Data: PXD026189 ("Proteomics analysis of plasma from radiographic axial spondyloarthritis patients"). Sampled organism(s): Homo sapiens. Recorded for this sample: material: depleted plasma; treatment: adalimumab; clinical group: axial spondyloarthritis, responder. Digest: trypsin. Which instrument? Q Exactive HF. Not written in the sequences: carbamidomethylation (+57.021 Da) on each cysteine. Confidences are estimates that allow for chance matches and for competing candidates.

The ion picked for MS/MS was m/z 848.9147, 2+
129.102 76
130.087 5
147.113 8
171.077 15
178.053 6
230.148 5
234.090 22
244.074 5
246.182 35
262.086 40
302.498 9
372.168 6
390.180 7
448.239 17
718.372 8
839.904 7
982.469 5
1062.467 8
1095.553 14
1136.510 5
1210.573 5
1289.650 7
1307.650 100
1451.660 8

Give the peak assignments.
147.113 (y(1) +K), 246.182 (y(2) +V), 448.239 (y(4) +SD), 982.469 (y(9)), 1095.553 (y(10) +L), 1210.573 (y(11) +D), 1307.650 (y(12) +P), 718.372 (y(13)++ +K), 262.086 (b(2) +CT), 390.180 (b(3) +K), 1136.510 (b(10)), 1451.660 (b(13) +ISD), 129.102 (y(1)-H2O), 130.087 (y(1)-NH3), 1289.650 (y(12)-H2O), 244.074 (b(2)-H2O), 372.168 (b(3)-H2O), 234.090 (a(2)), 839.904 (parent-H2O++), 230.148 (TK internal)

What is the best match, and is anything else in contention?
CTKPDLSNGYISDVK (high)